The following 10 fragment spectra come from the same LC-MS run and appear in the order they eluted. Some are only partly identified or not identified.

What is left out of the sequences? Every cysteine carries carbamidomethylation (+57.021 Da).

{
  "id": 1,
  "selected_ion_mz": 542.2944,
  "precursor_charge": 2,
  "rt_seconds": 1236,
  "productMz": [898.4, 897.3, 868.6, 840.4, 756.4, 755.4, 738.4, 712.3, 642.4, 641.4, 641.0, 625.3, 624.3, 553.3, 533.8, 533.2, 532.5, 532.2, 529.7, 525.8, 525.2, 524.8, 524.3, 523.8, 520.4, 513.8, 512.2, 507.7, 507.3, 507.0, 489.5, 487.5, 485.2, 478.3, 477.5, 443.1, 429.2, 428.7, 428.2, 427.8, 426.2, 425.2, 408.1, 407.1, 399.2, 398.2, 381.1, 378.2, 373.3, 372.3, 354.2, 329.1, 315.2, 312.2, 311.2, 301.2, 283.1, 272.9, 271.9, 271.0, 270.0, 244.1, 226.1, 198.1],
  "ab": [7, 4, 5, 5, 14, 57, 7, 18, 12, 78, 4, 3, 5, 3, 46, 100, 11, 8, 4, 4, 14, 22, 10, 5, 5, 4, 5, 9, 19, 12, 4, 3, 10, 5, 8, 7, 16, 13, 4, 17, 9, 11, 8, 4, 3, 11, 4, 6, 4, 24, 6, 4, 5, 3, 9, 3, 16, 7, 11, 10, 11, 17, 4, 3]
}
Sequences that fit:
- GGTINPGDKPK: 0.99
Calculated monoisotopic mass: 1082.5720 Da | Precursor error: +2.1 ppm | Explained intensity: 53% | Backbone bonds with an ion: 7 of 10 | Stretches of unproven order: P6-D8, P10-K11
Peaks accounted for:
* 198.1 = b3-H2O
* 226.1 = y2-H2O
* 244.1 = y2
* 311.2 = b4-H2O
* 329.1 = b4
* 354.2 = y3-H2O
* 372.3 = y3
* 373.3 = y3 M+1
* 378.2 = y7(2+)
* 425.2 = b5-H2O
* 443.1 = b5
* 485.2 = y9(2+)
* 512.2 = a6
* 513.8 = y10(2+)
* 533.2 = precursor-H2O(2+)
* 624.3 = y6-NH3
* 641.4 = y6
* 642.4 = y6 M+1
* 712.3 = b8
* 738.4 = y7-NH3
* 755.4 = y7
* 756.4 = y7 M+1
* 840.4 = b9
* 868.6 = y8

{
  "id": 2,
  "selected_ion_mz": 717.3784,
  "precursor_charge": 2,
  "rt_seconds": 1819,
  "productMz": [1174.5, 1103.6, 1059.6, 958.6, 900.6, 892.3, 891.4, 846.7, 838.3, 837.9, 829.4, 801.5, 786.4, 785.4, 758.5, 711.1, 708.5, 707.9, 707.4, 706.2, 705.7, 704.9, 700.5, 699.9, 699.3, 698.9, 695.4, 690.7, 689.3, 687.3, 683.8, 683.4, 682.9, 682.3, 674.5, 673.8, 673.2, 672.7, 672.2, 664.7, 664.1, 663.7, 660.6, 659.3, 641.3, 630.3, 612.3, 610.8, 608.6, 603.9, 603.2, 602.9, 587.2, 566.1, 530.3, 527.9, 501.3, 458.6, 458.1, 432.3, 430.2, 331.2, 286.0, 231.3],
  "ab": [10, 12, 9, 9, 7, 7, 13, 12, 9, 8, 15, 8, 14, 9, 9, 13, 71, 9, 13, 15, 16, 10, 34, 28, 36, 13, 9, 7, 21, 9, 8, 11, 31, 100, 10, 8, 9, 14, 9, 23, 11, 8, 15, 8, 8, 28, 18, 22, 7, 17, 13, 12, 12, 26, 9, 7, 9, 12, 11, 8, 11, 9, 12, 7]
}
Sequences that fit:
- SSEATEAKEAVAIK: 0.99
Calculated monoisotopic mass: 1432.7409 Da | Precursor error: +0.9 ppm | Explained intensity: 27% | Backbone bonds with an ion: 9 of 13 | Stretches of unproven order: S1-A4, I13-K14
Peaks accounted for:
* 286.0 = b3-H2O
* 331.2 = y3
* 430.2 = y4
* 458.1 = b5-H2O
* 501.3 = y5
* 530.3 = y10(2+)
* 587.2 = b6-H2O
* 612.3 = y6-H2O
* 630.3 = y6
* 708.5 = precursor-H2O(2+)
* 758.5 = y7
* 786.4 = b8-H2O
* 829.4 = y8
* 958.6 = y9
* 1059.6 = y10
* 1103.6 = b11
* 1174.5 = b12

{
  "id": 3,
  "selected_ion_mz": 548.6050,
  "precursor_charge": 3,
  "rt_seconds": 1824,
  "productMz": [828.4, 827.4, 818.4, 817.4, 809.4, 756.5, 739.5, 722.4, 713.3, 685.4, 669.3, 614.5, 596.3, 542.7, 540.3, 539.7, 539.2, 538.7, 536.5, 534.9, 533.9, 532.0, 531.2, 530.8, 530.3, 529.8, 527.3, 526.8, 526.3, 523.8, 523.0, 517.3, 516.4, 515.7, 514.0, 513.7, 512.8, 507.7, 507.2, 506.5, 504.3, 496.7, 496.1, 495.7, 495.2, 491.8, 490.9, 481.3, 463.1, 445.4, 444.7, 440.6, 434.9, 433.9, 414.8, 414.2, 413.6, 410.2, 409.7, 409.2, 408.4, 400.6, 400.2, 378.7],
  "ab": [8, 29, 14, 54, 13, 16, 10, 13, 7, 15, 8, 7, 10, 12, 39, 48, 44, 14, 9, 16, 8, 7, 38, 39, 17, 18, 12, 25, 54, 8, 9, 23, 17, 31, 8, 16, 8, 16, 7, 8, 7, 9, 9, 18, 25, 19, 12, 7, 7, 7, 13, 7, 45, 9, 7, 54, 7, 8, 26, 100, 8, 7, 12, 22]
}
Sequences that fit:
- TVNEAVAAAPENSNTR: 0.90
Calculated monoisotopic mass: 1642.7911 Da | Precursor error: +1.3 ppm | Explained intensity: 32% | Backbone bonds with an ion: 5 of 15 | Stretches of unproven order: T1-V2, N3-V6, P10-R16
Peaks accounted for:
* 378.7 = b8(2+)
* 409.2 = y7(2+)
* 414.2 = b9(2+)
* 444.7 = y8(2+)
* 515.7 = y10(2+)
* 596.3 = b6-H2O
* 614.5 = b6
* 685.4 = b7
* 722.4 = y14(2+)
* 756.5 = b8
* 817.4 = y7
* 818.4 = y7 M+1
* 827.4 = b9
* 828.4 = b9 M+1

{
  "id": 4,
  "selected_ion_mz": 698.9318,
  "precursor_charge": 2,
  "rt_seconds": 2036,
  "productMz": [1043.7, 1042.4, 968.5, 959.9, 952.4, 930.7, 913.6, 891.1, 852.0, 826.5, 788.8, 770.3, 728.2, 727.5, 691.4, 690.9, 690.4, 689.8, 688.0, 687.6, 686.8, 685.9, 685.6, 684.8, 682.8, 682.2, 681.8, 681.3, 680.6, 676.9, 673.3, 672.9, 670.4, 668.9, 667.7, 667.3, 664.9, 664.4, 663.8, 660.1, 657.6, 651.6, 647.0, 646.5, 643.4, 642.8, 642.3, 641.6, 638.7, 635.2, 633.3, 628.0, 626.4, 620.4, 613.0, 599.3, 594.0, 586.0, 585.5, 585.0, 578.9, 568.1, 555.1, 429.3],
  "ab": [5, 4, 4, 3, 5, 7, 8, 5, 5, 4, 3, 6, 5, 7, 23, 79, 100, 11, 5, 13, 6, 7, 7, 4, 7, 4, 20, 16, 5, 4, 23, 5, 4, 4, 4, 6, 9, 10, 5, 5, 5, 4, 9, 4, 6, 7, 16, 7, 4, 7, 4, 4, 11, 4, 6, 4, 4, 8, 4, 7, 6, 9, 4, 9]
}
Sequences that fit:
- QLIISDKGLPGKK: 0.95
Calculated monoisotopic mass: 1395.8449 Da | Precursor error: +2.9 ppm | Explained intensity: 34% | Backbone bonds with an ion: 3 of 12 | Stretches of unproven order: Q1-D6, G8-L9, P10-K13
Peaks accounted for:
* 429.3 = y4
* 599.3 = y6
* 670.4 = b6
* 690.4 = precursor-H2O(2+)
* 690.9 = precursor-NH3(2+)
* 727.5 = y7
* 968.5 = b9

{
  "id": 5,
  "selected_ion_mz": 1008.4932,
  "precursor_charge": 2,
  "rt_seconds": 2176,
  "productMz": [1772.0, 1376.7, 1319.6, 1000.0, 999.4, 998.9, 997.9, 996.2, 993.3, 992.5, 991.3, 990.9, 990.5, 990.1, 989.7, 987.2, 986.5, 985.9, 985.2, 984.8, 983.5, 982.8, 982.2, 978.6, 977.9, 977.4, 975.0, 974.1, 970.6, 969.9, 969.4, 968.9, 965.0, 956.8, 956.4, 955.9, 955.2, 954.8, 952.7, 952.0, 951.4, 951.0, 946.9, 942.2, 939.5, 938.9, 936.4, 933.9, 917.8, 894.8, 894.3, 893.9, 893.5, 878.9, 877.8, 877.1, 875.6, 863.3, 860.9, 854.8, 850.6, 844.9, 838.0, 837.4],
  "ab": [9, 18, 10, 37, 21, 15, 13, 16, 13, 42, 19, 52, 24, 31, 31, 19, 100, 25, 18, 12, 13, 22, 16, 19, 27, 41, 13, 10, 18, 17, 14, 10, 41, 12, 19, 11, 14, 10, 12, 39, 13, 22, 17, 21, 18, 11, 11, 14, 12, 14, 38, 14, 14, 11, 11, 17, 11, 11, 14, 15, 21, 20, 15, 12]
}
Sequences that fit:
- TPEALQGQEGGSVCALKDR: 0.60
- anything else: 0.40
Peaks accounted for:
* 844.9 = y16(2+)
* 936.4 = b9-H2O
* 1000.0 = precursor-H2O(2+)
* 1319.6 = y12
* 1376.7 = y13

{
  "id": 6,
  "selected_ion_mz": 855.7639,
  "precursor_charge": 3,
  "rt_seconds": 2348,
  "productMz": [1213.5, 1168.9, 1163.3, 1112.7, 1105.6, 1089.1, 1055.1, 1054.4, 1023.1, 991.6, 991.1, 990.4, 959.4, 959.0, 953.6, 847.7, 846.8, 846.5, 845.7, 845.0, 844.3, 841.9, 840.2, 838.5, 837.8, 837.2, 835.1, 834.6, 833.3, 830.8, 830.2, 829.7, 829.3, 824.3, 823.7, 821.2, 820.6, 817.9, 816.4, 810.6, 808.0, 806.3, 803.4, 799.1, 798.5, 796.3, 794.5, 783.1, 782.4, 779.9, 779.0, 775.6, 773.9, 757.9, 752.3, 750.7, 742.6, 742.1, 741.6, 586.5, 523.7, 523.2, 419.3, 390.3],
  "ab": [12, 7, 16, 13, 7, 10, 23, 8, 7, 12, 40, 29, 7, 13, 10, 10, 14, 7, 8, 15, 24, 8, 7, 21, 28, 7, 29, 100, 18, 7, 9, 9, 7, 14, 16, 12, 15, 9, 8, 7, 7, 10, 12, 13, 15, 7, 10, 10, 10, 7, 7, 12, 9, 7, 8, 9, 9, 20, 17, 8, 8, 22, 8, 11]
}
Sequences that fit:
- IKTDKPFGINGSM(ox)DLRDGVDASGR: 0.90
Calculated monoisotopic mass: 2564.2653 Da | Precursor error: +1.8 ppm | Explained intensity: 8% | Backbone bonds with an ion: 5 of 23 | Stretches of unproven order: I1-K2, T3-D4, P6-G8, I9-D20, A21-R24
Peaks accounted for:
* 390.3 = y4
* 775.6 = y22(3+)
* 840.2 = y16(2+)
* 990.4 = y19(2+)
* 1054.4 = y20(2+)

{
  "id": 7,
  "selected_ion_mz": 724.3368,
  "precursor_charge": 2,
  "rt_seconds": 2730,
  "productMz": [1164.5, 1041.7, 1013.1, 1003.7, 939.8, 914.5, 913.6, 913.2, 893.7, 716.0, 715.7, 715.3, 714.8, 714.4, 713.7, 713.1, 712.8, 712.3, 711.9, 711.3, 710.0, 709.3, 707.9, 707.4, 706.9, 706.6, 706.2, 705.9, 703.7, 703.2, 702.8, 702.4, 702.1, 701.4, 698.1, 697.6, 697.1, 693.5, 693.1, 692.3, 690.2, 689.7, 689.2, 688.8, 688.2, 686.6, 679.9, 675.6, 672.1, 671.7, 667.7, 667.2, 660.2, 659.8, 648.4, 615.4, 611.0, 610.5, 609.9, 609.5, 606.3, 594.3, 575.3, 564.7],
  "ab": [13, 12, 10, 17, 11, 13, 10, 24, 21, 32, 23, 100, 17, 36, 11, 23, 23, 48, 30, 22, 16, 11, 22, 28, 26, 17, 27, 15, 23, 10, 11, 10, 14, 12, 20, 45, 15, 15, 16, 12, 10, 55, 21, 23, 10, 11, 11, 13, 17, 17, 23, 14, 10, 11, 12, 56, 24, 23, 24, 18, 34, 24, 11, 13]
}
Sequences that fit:
- AFTSQGYFFDHK: 0.99
Calculated monoisotopic mass: 1446.6568 Da | Precursor error: +1.5 ppm | Explained intensity: 15% | Backbone bonds with an ion: 4 of 11 | Stretches of unproven order: A1-F2, T3-Q5, G6-Y7, F8-D10, H11-K12
Peaks accounted for:
* 615.4 = y10(2+)
* 693.5 = y5
* 715.3 = precursor-H2O(2+)
* 913.2 = y7
* 1164.5 = b10

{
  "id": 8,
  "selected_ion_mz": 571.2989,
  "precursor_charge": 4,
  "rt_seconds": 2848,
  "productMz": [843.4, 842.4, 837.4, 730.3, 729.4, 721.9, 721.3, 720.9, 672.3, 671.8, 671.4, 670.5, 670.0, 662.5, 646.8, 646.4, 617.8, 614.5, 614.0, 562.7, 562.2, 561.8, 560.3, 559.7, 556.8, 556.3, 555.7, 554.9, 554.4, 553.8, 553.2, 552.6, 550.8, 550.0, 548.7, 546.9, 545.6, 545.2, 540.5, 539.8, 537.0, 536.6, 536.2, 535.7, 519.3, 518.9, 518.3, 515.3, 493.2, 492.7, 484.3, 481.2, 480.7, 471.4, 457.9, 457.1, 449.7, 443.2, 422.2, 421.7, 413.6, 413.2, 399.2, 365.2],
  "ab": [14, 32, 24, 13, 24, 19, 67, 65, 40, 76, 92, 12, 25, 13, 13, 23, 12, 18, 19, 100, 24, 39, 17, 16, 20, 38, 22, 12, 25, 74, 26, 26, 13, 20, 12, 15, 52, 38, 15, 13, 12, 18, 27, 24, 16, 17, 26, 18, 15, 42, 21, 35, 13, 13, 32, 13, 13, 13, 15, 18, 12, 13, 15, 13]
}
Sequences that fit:
- TRDLENLVDDVKVSVGNSHGK: 0.90
Calculated monoisotopic mass: 2281.1662 Da | Precursor error: +0.1 ppm | Explained intensity: 20% | Backbone bonds with an ion: 5 of 20 | Stretches of unproven order: T1-N6, V11-K21
Peaks accounted for:
* 471.4 = b8(2+)
* 481.2 = y14(3+)
* 556.3 = y11(2+)
* 614.0 = y12(2+)
* 671.4 = y13(2+)
* 721.3 = y14(2+)
* 729.4 = b6
* 730.3 = b6 M+1
* 842.4 = b7 or b15(2+)

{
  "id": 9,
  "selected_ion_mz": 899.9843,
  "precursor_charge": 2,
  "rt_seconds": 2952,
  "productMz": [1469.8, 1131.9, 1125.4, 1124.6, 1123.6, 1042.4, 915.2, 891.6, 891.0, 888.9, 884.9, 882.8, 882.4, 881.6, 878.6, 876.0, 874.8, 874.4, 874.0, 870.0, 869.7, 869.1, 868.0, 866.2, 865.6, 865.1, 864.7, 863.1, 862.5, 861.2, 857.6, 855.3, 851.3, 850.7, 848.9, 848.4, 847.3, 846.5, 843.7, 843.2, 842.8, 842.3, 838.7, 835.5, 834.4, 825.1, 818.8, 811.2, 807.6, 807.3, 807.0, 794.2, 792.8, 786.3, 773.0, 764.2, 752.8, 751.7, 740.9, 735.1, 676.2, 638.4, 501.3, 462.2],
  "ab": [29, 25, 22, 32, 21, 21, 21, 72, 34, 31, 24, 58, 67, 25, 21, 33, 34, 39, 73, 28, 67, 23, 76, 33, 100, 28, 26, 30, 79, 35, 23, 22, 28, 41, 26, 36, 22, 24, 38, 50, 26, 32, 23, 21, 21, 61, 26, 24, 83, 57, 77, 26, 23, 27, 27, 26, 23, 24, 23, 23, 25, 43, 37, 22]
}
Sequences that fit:
- SVSATETSADVLHGIAIK: 0.90
Calculated monoisotopic mass: 1797.9472 Da | Precursor error: +3.8 ppm | Explained intensity: 14% | Backbone bonds with an ion: 6 of 17 | Stretches of unproven order: S1-V2, S3-T7, S8-A9, V11-L12, G14-K18
Peaks accounted for:
* 501.3 = y5
* 638.4 = y6
* 676.2 = b7
* 735.1 = b15(2+) or a8
* 807.0 = y16(2+)
* 834.4 = b9
* 850.7 = y8
* 891.0 = precursor-H2O(2+)
* 1123.6 = y11

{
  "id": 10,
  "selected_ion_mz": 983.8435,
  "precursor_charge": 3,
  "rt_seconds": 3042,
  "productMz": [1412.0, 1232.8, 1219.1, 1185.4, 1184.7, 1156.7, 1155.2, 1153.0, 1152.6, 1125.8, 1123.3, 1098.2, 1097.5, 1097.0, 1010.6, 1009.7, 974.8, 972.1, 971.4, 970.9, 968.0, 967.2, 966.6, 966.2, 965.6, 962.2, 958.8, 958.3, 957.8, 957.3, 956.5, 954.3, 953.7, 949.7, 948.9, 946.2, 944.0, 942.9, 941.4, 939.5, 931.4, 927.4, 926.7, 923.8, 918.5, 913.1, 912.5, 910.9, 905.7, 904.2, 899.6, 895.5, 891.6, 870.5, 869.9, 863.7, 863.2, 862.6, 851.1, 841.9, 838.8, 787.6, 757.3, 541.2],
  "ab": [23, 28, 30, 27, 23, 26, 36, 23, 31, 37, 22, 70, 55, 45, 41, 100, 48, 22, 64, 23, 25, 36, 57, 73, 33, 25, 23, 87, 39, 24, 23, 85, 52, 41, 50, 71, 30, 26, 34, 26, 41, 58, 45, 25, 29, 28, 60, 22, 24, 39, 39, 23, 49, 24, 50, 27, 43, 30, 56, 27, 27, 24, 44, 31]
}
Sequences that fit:
- SEPISKDPPENVVAFSKDPPESLPIEK: 0.90
Calculated monoisotopic mass: 2948.5019 Da | Precursor error: +2.3 ppm | Explained intensity: 20% | Backbone bonds with an ion: 6 of 26 | Stretches of unproven order: S1-I4, K6-D7, P8-D18, P20-L23, P24-K27
Peaks accounted for:
* 757.3 = b7
* 841.9 = y23(3+)
* 895.5 = y8-NH3
* 912.5 = y8
* 962.2 = b18-H2O(2+)
* 971.4 = b18(2+)
* 1009.7 = y9
* 1010.6 = y9 M+1
* 1097.5 = y20(2+)
* 1219.1 = y22(2+)
* 1232.8 = b23(2+)

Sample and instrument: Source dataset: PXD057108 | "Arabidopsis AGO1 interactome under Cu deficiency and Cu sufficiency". Origin (species): Arabidopsis thaliana. Sample conditions: strain: Col-0; material: seedlings; time: 12 days growth; extract: Strep-Tactin affinity purification of TST-AGO1 complexes. Protease used: trypsin. The instrument in this experiment was Orbitrap Fusion; ions were fragmented by CID. Fragment m/z values are accurate only to about 0.5.